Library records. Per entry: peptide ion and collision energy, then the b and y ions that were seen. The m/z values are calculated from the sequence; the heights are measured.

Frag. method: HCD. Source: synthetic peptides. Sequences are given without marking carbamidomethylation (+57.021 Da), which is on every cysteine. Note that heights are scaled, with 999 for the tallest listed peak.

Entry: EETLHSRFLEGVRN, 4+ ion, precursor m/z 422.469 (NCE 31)
133.061 / 140 (y1)
223.130 / 20 (y4^2+)
289.162 / 599 (y2)
388.230 / 200 (y3)
405.551 / 799 (y10^3+)
443.246 / 250 (y11^3+)
445.252 / 999 (y4)
476.928 / 350 (y12^3+)
495.778 / 70 (y8^2+)
519.943 / 60 (y13^3+)
539.294 / 919 (y9^2+)
557.288 / 90 (b9^2+)
574.294 / 240 (y5)
607.823 / 779 (y10^2+)
664.365 / 90 (y11^2+)
687.378 / 30 (y6)
834.447 / 30 (y7)

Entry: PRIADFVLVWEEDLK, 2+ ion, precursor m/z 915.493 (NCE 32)
147.113 / 330 (y1)
254.161 / 110 (b2)
260.197 / 659 (y2)
375.224 / 220 (y3)
438.282 / 70 (b4)
456.769 / 110 (b8^2+)
504.266 / 240 (y4)
506.303 / 60 (b9^2+)
553.309 / 609 (b5)
599.343 / 70 (b10^2+)
633.309 / 220 (y5)
663.864 / 30 (b11^2+)
700.378 / 120 (b6)
728.385 / 20 (b12^2+)
785.899 / 130 (b13^2+)
799.446 / 310 (b7)
819.388 / 559 (y6)
866.967 / 30 (y14^2+)
912.530 / 559 (b8)
918.457 / 160 (y7)
1011.599 / 999 (b9)
1031.541 / 150 (y8)
1197.678 / 260 (b10)
1277.678 / 190 (y10)
1326.720 / 230 (b11)
1455.763 / 130 (b12)
1463.742 / 20 (y12)
1570.790 / 360 (b13)
1683.874 / 20 (b14)

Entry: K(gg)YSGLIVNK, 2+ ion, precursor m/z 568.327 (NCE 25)
147.113 / 370 (y1)
261.156 / 410 (y2)
360.224 / 290 (y3)
406.208 / 450 (b2)
473.308 / 150 (y4)
493.241 / 120 (b3)
586.392 / 80 (y5)
643.414 / 210 (y6)
663.346 / 140 (b5)
730.446 / 999 (y7)
776.430 / 320 (b6)
893.509 / 280 (y8)
989.541 / 240 (b8)

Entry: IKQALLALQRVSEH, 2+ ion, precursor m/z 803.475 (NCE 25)
156.077 / 999 (y1)
242.186 / 250 (b2)
285.119 / 200 (y2)
370.245 / 330 (b3)
372.151 / 410 (y3)
441.282 / 240 (b4)
471.220 / 120 (y4)
554.366 / 420 (b5)
568.369 / 40 (b10^2+)
617.903 / 40 (b11^2+)
618.857 / 60 (y11^2+)
627.321 / 240 (y5)
661.419 / 50 (b12^2+)
667.450 / 430 (b6)
682.886 / 959 (y12^2+)
725.941 / 410 (b13^2+)
738.487 / 330 (b7)
746.933 / 480 (y13^2+)
755.379 / 350 (y6)
851.571 / 210 (b8)
868.464 / 519 (y7)
939.501 / 879 (y8)
979.630 / 120 (b9)
1052.585 / 759 (y9)
1135.731 / 130 (b10)
1165.669 / 360 (y10)
1234.799 / 270 (b11)
1236.706 / 450 (y11)
1321.831 / 150 (b12)
1364.765 / 300 (y12)
1450.874 / 569 (b13)

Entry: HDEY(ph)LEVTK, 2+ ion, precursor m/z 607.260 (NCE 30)
147.113 / 839 (y1)
248.160 / 799 (y2)
253.093 / 500 (b2)
347.229 / 230 (y3)
382.136 / 110 (b3)
534.208 / 100 (b8^2+)
625.165 / 270 (b4)
738.249 / 330 (b5)
867.292 / 999 (b6)
961.428 / 250 (y7)
966.360 / 480 (b7)
1076.455 / 699 (y8)